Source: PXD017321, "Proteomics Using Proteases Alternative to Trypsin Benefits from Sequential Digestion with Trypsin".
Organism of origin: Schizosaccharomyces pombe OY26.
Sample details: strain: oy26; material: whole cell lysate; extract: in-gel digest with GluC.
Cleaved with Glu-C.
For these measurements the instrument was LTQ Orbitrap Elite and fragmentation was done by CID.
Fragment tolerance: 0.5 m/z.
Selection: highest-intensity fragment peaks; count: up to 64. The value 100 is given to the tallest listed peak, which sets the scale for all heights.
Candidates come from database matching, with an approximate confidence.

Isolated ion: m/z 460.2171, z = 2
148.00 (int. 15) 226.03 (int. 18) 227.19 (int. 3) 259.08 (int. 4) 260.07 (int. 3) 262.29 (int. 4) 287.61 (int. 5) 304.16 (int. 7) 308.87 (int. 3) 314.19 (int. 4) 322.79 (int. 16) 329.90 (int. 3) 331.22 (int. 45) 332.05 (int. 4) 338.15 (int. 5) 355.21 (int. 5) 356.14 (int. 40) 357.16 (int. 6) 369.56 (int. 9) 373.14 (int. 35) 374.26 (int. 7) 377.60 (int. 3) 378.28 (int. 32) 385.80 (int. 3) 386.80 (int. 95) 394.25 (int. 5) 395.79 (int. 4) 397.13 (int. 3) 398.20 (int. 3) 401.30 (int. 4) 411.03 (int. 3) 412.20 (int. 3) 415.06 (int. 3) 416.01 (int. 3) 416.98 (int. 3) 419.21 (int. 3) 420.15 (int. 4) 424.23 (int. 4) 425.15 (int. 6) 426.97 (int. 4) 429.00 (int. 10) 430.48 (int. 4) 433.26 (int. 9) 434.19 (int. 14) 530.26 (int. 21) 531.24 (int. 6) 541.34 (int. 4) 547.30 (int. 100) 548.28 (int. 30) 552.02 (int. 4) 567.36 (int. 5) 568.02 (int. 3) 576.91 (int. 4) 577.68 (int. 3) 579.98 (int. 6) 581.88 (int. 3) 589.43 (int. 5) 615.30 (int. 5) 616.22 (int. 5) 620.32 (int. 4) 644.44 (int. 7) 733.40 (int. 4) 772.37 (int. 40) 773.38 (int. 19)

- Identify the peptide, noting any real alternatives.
  FRENPQE (98%)

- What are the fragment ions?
  b4 547.30
y6^2 or b6^2 386.80
y6 772.37
y3-NH3 356.14
y3 373.14
b4+i 548.28
b4-NH3 530.26
y6+i 773.38
b5^2 322.79
y1 148.00
b3 433.26
y3+i 374.26
b5 644.44
b2 304.16
y3-NH3+i 357.16
b4-NH3+i 531.24
y5 616.22
y3-H2O 355.21
y2-NH3 259.08

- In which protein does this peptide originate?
  Ubiquitin-conjugating enzyme E2 15 (ubc15, Q9Y818), residues 145 to 151.

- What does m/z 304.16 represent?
  m/z 304.16 is assigned as b2, that is, the first 2 residues (FR), charge 1+.